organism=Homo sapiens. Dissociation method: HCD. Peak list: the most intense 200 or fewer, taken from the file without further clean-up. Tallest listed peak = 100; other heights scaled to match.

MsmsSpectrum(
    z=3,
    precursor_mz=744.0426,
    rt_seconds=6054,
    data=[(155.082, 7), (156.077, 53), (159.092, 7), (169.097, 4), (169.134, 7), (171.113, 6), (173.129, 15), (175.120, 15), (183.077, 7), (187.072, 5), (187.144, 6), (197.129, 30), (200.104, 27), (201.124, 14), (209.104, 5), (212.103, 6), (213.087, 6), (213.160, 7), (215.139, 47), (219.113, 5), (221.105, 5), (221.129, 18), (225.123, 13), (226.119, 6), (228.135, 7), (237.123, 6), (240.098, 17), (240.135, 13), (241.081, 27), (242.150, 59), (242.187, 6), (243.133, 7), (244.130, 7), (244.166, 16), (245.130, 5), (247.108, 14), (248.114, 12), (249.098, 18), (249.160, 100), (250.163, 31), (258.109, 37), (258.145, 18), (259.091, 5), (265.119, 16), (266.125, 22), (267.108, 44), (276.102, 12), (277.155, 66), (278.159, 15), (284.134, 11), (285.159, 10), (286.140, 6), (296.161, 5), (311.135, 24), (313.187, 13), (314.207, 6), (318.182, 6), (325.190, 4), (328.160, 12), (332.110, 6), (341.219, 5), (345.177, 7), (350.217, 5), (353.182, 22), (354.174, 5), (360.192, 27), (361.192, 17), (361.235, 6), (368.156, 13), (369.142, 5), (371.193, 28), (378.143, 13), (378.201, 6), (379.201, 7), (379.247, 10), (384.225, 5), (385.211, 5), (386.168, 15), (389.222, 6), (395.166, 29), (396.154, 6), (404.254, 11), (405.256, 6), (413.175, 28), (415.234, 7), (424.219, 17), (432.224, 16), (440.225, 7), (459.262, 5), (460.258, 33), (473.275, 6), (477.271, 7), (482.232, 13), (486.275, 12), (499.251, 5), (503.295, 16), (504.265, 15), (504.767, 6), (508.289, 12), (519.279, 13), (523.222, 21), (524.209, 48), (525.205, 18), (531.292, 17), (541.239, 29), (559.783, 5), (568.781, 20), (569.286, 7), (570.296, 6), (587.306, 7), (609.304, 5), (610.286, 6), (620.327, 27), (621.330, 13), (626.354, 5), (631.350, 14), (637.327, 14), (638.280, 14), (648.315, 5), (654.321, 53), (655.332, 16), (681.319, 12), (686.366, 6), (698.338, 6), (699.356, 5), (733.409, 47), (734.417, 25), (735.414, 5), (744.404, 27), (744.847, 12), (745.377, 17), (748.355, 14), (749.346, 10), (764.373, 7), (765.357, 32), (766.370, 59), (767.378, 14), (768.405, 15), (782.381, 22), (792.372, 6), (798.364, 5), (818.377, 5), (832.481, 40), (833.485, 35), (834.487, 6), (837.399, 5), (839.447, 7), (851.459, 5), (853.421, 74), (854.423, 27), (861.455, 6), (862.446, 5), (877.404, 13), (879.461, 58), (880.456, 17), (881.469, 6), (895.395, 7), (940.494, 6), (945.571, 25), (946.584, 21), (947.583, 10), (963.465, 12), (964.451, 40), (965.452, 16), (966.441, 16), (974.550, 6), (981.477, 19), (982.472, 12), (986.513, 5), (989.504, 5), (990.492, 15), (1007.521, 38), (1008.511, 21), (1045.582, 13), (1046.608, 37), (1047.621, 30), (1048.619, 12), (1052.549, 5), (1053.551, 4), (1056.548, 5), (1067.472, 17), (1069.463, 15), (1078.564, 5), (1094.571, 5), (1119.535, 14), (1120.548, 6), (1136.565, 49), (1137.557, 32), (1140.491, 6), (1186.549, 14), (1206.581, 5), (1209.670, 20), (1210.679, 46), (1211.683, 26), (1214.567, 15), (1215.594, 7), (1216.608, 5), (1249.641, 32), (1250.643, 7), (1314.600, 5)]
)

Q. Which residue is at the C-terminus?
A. Histidine, H.

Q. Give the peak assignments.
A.
ion	m/z
y7	853.421
b6	766.370
b7	879.461
y1	156.077
y5	654.321
b9	1136.565
y4-NH3	524.209
y2-NH3	267.108
y8-NH3	964.451
b8	1007.521
b10	1249.641
y6-NH3	765.357
y4	541.239
y3-H2O	395.166
y3	413.175
EIQ internal	371.193
y7 13C	854.423
EIQ-H2O internal	353.182
y2-H2O	266.125
y6	782.381
y4-H2O	523.222
b9++	568.781
y8	981.477
y8-NH3 13C	965.452
b8-NH3	990.492
b8++	504.265
QEQ internal	386.168
b9-NH3	1119.535
b5	637.327
b6-H2O	748.355
b6 13C	767.378
QEQ-H2O internal	368.156
y8-H2O++	482.232
LQA internal	313.187
QAQ internal	328.160
y8-H2O	963.465
b4	508.289
y8 13C	982.472
y2	284.134
b3	379.247
b6-NH3	749.346
b9++ 13C	569.286
y6-H2O	764.373
b10 13C	1250.643
b7++	440.225
b3-H2O	361.235
b2	242.187
b8++ 13C	504.767
b7-H2O	861.455
y3-NH3	396.154
b9-NH3 13C	1120.548
y10-NH3	1206.581
a7	851.459
b9-H2O++	559.783
y9	1094.571
QELQ internal	499.251
b8-H2O	989.504
b7-NH3	862.446

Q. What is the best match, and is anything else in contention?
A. KLHEEEIQELQAQIQEQH
Conf.: 99%
Competing matches: none found

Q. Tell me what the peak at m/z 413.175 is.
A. At m/z 413.175 the ion is y3, which denotes the last 3 residues (EQH), charge 1+.

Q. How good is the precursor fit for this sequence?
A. Against the calculated m/z of 744.0415, the error is +1.5 ppm.

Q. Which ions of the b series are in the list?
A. b2, b3, b4, b5, b6, b7, b8, b9 and b10.

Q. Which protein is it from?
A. Vimentin (VIM, P08670), residues 236 to 253.